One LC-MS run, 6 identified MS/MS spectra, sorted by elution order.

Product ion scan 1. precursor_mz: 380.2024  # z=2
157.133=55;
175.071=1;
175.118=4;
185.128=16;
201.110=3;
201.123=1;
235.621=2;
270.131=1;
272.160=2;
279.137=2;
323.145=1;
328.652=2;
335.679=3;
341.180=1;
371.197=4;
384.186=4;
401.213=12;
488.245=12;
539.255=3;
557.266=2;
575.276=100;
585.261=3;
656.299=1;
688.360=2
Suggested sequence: ALSSPER, probability 99%
Peaks accounted for: {"a2": 157.133, "int(SS)": 175.071, "y1": 175.118, "b2": 185.128, "int(LS)": 201.123, "y4-H2O(2+)": 235.621, "b3": 272.160, "y5-H2O(2+)": 279.137, "y6-H2O(2+)": 335.679, "b4-H2O": 341.180, "prec-H2O(2+)": 371.197, "y3-NH3": 384.186, "y3": 401.213, "y4": 488.245, "y5-H2O": 557.266, "y5": 575.276, "y6": 688.360}

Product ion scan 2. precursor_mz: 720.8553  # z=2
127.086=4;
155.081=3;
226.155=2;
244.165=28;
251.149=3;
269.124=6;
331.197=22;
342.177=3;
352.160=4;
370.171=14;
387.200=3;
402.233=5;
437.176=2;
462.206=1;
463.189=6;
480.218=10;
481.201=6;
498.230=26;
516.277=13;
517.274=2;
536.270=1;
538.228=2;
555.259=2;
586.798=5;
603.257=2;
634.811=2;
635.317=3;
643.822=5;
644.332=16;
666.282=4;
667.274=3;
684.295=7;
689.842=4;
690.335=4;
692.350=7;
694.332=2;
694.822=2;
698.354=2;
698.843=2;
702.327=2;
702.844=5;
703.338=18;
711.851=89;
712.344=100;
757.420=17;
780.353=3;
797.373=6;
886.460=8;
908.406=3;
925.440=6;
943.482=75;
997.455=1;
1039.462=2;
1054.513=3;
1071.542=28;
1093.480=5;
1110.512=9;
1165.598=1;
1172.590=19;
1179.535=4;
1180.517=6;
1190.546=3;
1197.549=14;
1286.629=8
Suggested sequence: GPNTQGELQNASPK, probability 99%
Peaks accounted for: {"a2": 127.086, "b2": 155.081, "y2-H2O": 226.155, "y2": 244.165, "b3": 269.124, "y3": 331.197, "a4": 342.177, "b4-H2O": 352.160, "b4": 370.171, "y4": 402.233, "b5-H2O": 480.218, "b5-NH3": 481.201, "b5": 498.230, "y5": 516.277, "y10(2+)": 536.270, "b6-NH3": 538.228, "y11(2+)": 586.798, "y12-H2O(2+)": 634.811, "y12-H2O(2+) iso1": 635.317, "y12(2+)": 643.822, "y6": 644.332, "b7-H2O": 666.282, "b7-NH3": 667.274, "b7": 684.295, "y13(2+)": 692.350, "prec-H2O(2+)": 711.851, "prec-NH3(2+)": 712.344, "y7": 757.420, "b8-NH3": 780.353, "b8": 797.373, "y8": 886.460, "b9-NH3": 908.406, "b9": 925.440, "y9": 943.482, "y10-NH3": 1054.513, "y10": 1071.542, "b11-NH3": 1093.480, "b11": 1110.512, "y11": 1172.590, "b12-H2O": 1179.535, "b12-NH3": 1180.517, "b12": 1197.549, "y12": 1286.629}

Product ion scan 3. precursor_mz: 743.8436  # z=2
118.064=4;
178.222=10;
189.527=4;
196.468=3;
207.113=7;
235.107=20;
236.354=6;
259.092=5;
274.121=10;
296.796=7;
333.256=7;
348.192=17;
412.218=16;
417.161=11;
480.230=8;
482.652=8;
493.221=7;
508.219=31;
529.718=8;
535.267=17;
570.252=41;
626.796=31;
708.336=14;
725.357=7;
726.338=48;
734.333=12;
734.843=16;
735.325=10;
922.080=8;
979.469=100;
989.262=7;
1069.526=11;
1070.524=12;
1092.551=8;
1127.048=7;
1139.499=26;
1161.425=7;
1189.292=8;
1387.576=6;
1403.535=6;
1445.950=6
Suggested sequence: AYLC[+57.0215]PSSSSSNSVK, probability 90%
Peaks accounted for: {"a2": 207.113, "b2": 235.107, "int(LC[+57.0215])": 274.121, "b3": 348.192, "a4": 480.230, "b4": 508.219, "y11(2+)": 570.252, "y12(2+)": 626.796, "y13(2+)": 708.336, "prec-H2O(2+)": 734.843, "prec-NH3(2+)": 735.325, "y10": 979.469, "y11": 1139.499}

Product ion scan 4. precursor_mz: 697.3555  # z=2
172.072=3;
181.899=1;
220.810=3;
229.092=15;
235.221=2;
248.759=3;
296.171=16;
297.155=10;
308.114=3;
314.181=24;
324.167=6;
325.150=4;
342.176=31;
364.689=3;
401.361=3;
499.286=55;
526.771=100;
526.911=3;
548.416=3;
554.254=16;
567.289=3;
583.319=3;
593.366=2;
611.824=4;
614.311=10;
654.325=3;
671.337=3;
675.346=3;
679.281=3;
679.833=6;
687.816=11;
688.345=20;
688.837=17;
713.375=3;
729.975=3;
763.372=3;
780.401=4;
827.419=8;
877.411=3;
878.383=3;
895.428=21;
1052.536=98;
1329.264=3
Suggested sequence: GNGLPQNVDPPSAK, probability 99%
Peaks accounted for: {"b2": 172.072, "b3": 229.092, "a4": 314.181, "b4-H2O": 324.167, "b4-NH3": 325.150, "b4": 342.176, "y5": 499.286, "y10(2+)": 526.771, "int(PQNVD)": 554.254, "b6": 567.289, "y11(2+)": 583.319, "y12(2+)": 611.824, "y6": 614.311, "prec-H2O(2+)": 688.345, "prec-NH3(2+)": 688.837, "y7": 713.375, "b8-NH3": 763.372, "b8": 780.401, "y8": 827.419, "b9-H2O": 877.411, "b9": 895.428, "y10": 1052.536}

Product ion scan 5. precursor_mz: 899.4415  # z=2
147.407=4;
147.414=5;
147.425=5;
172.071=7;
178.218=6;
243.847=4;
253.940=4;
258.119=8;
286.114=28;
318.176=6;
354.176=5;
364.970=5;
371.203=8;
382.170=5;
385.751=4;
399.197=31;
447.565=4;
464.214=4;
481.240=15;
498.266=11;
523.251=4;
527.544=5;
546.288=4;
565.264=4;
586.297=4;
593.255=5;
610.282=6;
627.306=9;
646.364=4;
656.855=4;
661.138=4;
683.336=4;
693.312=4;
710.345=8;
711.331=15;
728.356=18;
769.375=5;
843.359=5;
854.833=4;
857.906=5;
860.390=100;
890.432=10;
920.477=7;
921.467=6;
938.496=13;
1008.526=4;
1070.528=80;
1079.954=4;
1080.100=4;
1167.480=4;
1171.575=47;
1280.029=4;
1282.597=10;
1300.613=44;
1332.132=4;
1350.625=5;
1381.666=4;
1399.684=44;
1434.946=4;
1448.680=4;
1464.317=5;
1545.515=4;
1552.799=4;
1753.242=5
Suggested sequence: NGNIVETPIPGC[+57.0215]DINGK, probability 99%
Peaks accounted for: {"b2": 172.071, "a3": 258.119, "b3": 286.114, "y3": 318.176, "a4": 371.203, "b4-NH3": 382.170, "b4": 399.197, "b5-NH3": 481.240, "b5": 498.266, "y5": 546.288, "b6-NH3": 610.282, "b6": 627.306, "b7-H2O": 710.345, "b7-NH3": 711.331, "b7": 728.356, "y8-NH3": 843.359, "y8": 860.390, "prec-H2O(2+)": 890.432, "b9-H2O": 920.477, "b9-NH3": 921.467, "b9": 938.496, "y10": 1070.528, "y11": 1171.575, "y12-H2O": 1282.597, "y12": 1300.613, "y13-H2O": 1381.666, "y13": 1399.684}

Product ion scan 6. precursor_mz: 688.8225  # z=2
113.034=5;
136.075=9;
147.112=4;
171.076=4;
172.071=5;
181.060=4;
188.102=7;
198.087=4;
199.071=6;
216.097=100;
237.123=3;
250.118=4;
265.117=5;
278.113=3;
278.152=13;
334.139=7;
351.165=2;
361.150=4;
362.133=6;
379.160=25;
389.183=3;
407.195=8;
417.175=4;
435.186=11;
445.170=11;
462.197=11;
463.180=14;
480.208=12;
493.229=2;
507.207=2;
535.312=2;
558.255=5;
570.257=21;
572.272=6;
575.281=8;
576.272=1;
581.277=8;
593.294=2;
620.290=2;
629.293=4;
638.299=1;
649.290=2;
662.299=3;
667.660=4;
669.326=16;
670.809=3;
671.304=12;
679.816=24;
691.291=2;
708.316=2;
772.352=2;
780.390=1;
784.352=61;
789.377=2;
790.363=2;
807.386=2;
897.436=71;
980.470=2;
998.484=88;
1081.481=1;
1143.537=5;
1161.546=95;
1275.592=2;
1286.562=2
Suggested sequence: TNYTIDVYEMK, probability 99%
Peaks accounted for: {"imm Y": 136.075, "y1": 147.112, "a2": 188.102, "b2-H2O": 198.087, "b2-NH3": 199.071, "b2": 216.097, "int(YT-CO)": 237.123, "int(NY-CO)": 250.118, "int(YT)": 265.117, "int(NY)": 278.113, "y2": 278.152, "a3": 351.165, "b3-H2O": 361.150, "b3-NH3": 362.133, "b3": 379.160, "y3-H2O": 389.183, "y3": 407.195, "b4-H2O": 462.197, "b4-NH3": 463.180, "b4": 480.208, "int(YTID)": 493.229, "int(DVYE)": 507.207, "y4": 570.257, "y9-H2O(2+)": 572.272, "b5-H2O": 575.281, "y9(2+)": 581.277, "b5": 593.294, "y10-H2O(2+)": 629.293, "y10(2+)": 638.299, "y5": 669.326, "prec-H2O(2+)": 679.816, "b6-NH3": 691.291, "b6": 708.316, "y6": 784.352, "b7-H2O": 789.377, "b7-NH3": 790.363, "b7": 807.386, "y7": 897.436, "y8-H2O": 980.470, "y8": 998.484, "b9-H2O": 1081.481, "y9-H2O": 1143.537, "y9": 1161.546, "y10": 1275.592}

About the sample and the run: Fragment ions were generated by HCD. Origin: chemical peptide synthesis.